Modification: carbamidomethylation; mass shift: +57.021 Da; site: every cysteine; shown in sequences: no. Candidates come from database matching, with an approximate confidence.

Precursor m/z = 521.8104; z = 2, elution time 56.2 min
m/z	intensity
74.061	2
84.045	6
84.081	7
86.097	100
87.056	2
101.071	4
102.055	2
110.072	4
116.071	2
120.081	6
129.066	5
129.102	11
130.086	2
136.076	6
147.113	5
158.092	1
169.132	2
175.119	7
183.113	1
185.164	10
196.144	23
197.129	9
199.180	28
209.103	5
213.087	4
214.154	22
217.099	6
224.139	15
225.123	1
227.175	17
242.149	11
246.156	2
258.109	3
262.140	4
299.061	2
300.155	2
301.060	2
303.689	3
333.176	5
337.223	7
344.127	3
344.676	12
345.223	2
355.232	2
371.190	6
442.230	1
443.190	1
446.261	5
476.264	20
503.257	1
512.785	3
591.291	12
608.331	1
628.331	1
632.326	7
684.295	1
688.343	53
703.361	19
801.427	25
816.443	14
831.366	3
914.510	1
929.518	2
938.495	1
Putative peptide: LLIAGELADK
Est. probability: 0.99
Could also be: none found
Modifications: none
Theoretical neutral mass: 1041.6070 Da
Intensity explained: 44%
Backbone bonds with an ion: 8 of 9
Precursor neutral mass: 1041.606 Da
Peak assignments:
imm. E-H2O: 84.045
imm. K-NH3: 84.081
imm. L/I: 86.097
imm. E: 102.055
y1-H2O: 129.102
y1-NH3: 130.086
y1: 147.113
a2: 199.180
b2: 227.175
int(AGE): 258.109
y2: 262.140
int(GEL): 300.155
y3: 333.176
int(IAGE): 371.190
y4: 446.261
y6: 632.326
y7: 703.361
y8: 816.443
y9: 929.518
Probable second peptide in the scan: QILPDMVAR (2+), giving y1 175.119, b2 242.149, y2 246.156, y3 345.223, b3 355.232, y4 476.264, y5 591.291, y6 688.343, y7 801.427, y8 914.510

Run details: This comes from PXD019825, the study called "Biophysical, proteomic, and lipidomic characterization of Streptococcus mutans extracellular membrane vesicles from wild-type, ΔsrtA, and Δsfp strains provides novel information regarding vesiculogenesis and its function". In terms of species, the sample is from Streptococcus mutans serotype C. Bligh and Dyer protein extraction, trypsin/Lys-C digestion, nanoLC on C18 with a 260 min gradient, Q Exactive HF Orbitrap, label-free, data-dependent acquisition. Sample details: material: cytoplasmic membrane; medium: Terleckyj defined medium; genotype: wild type. The digest was prepared with trypsin. The instrument was Q Exactive HF.